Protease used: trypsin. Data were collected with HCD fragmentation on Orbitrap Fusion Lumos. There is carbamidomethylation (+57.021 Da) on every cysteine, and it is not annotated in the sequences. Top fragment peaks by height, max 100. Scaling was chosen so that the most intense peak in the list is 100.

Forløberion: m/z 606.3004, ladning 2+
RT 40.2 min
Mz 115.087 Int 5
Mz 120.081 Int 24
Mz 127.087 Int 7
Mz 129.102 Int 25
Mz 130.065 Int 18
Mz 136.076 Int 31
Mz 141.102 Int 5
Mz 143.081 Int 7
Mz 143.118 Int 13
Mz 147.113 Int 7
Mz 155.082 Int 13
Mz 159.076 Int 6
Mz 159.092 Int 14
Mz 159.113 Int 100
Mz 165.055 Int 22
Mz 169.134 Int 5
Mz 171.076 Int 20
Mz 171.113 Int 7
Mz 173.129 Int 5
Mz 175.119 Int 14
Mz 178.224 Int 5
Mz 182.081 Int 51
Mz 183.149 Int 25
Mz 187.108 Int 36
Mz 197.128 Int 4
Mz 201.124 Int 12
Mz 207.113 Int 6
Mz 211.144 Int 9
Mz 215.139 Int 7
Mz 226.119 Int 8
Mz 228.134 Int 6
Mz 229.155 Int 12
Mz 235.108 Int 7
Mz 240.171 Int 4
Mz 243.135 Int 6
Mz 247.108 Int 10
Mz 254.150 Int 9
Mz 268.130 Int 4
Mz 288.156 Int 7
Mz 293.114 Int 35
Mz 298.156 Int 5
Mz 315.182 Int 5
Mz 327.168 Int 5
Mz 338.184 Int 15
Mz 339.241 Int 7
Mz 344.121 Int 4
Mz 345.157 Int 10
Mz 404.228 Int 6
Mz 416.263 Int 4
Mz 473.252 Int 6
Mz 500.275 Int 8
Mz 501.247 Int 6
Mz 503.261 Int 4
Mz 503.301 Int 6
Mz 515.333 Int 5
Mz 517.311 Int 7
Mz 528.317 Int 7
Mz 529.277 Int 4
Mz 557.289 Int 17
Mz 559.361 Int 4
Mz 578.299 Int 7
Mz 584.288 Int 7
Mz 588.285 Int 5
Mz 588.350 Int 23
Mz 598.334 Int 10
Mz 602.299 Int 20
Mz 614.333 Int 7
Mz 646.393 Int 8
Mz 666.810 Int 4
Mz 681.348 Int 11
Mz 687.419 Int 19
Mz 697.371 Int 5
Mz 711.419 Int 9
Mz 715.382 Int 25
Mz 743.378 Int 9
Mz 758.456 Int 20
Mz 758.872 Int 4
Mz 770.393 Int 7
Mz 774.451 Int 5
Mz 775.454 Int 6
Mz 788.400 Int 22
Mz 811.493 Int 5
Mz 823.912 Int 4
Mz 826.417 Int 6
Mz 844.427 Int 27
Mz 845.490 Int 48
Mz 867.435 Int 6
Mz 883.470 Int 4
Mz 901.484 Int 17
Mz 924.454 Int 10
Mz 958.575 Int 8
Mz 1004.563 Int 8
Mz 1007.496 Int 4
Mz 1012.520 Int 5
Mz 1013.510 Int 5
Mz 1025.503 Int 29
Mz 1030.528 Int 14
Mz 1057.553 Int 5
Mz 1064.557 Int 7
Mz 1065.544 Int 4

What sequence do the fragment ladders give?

The precursor has m/z 606.3004 and charge 2+, which gives a neutral mass of 1210.586 Da.

y fragments, read from the C-terminus, starting with one water and one proton (19.018):
y1 182.081: +163.063 = Y
y? 681.348: +499.267 = a gap (residues unknown)
y? 867.435: +186.087 = W
y? 924.454: +57.019 = G
y? 1025.503: +101.049 = T
Remainder from the last y ion to MH+: 186.09 = maybe W, or S + V; order not shown

We read the b series from the N-terminus, starting from a proton (1.007):
b2 187.108: +186.101 = maybe S + V; order not shown
b3 288.156: +101.048 = T
b? 788.400: +500.244 = a gap (residues unknown)
b? 901.484: +113.084 = L/I
b? 1030.528: +129.044 = E
Spacing between the final b ion and MH+ minus water: 163.05 = Y

Given the precursor mass, the b ion at 788.400 and the y ion at 681.348 break bonds that are 257.15 apart: maybe E + K, or R + T; order not shown

What the steps support is {186.101}TGW{257.15}LEY; they leave the rest open. Each L may be isoleucine.

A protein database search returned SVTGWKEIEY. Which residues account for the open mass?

186.101 Da is SV, whose residues add up to 186.100.
257.15 Da is KE, whose residues add up to 257.138.
Calculated mass 1210.587 Da; observed 1210.586 Da.

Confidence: 0.99
Interpreted peaks: 159.11 -> a2; 182.08 -> y1; 187.11 -> b2; 293.11 -> y2-H2O; 136.08 -> imm. Y; 1025.50 -> y8; 788.40 -> b7; 901.48 -> b8; 159.09 -> imm. W; 1030.53 -> b9; 681.35 -> y5; 924.45 -> y7; 345.16 -> int TGW; 500.28 -> int KEIE; 770.39 -> b7-H2O; 288.16 -> b3; 867.44 -> y6; 473.25 -> int TGWK; 501.25 -> int GWKE; 1012.52 -> b9-H2O; 327.17 -> b4-H2O; 1013.51 -> b9-NH3; 883.47 -> b8-H2O; 1007.50 -> y8-H2O